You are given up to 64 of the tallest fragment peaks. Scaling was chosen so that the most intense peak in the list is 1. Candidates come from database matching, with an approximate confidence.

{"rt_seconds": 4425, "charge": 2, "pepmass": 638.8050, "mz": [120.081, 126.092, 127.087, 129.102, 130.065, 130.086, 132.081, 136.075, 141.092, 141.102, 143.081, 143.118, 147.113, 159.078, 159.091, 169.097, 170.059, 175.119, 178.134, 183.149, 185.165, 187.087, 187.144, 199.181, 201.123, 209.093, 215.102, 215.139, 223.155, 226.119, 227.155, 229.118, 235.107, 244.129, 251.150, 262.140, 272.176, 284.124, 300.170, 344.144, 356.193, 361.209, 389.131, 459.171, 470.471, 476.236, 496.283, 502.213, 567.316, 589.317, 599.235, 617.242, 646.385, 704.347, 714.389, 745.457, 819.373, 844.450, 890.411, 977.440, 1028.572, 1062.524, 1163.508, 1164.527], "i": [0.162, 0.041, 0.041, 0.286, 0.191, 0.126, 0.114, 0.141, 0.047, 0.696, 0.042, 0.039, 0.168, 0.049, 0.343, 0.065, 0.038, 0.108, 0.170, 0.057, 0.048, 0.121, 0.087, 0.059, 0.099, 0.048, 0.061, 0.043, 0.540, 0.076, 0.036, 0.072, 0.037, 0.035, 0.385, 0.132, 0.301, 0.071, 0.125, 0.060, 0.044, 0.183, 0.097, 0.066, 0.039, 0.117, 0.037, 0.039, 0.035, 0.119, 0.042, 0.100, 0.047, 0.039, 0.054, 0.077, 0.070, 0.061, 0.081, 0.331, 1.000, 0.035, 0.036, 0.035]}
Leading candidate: IWSADDLDVDK (0.99)
Modifications: none
Monoisotopic mass: 1275.5983 Da
Cleavages seen: 10 of 10
Annotated peaks: 129.102 -> y1-H2O; 130.086 -> y1-NH3; 147.113 -> y1; 159.091 -> imm. W; 244.129 -> y2-H2O; 262.140 -> y2; 272.176 -> a2; 300.170 -> b2; 344.144 -> internal DDL; 361.209 -> y3; 389.131 -> internal SADD; 459.171 -> internal DDLD; 476.236 -> y4; 589.317 -> y5; 704.347 -> y6; 819.373 -> y7; 890.411 -> y8; 977.440 -> y9; 1163.508 -> y10

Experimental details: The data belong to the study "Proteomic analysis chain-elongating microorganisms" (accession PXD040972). Conditions of this sample: organism: Clostridium kluyveri-dominated enrichment culture; material: cell pellet; medium: mineral medium. The peptides result from digestion with trypsin. Peptides were fragmented with HCD and the spectra were recorded on Q Exactive.